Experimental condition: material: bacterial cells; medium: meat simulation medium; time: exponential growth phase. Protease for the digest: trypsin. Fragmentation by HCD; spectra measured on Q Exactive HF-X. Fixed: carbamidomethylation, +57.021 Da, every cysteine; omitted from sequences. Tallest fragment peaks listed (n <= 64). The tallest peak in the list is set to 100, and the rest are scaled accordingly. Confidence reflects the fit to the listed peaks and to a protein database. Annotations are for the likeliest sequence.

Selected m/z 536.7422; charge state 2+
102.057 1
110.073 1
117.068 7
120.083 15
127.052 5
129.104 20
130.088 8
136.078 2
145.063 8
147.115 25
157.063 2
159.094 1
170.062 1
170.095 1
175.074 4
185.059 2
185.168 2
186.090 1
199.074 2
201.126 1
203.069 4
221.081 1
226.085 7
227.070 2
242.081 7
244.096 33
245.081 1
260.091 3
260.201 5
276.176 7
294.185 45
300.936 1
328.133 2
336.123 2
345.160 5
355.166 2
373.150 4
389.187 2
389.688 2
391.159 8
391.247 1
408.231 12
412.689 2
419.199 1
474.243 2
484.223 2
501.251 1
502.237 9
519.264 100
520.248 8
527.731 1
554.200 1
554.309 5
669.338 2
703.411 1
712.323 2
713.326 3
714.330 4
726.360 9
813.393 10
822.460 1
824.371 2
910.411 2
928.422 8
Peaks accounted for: a2 = 117.068 | b2-H2O = 127.052 | y1-H2O = 129.104 | y1-NH3 = 130.088 | imm Y = 136.078 | b2 = 145.063 | y1 = 147.115 | b3-H2O = 242.081 | b3 = 260.091 | y2 = 260.201 | int. GDY = 336.123 | y6-NH3++ = 355.166 | y3 = 391.247 | y4 = 554.309 | y5 = 669.338 | y6 = 726.360 | y7 = 813.393 | y8-H2O = 910.411 | y8 = 928.422
Ranked matches:
1) GSDSGDYMLK [secure]
Mods: none
Chemical formula: C44H69N11O18S
Error: +14.5 ppm
Matched intensity: 30%
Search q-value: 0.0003
From protein: Putative aldehyde dehydrogenase AldA (BTBSAS_90104, A0A1D2JTI4)
Position in protein: 210-219
Precursor neutral mass: 1071.470 Da
Order not shown by the fragments: G1-S2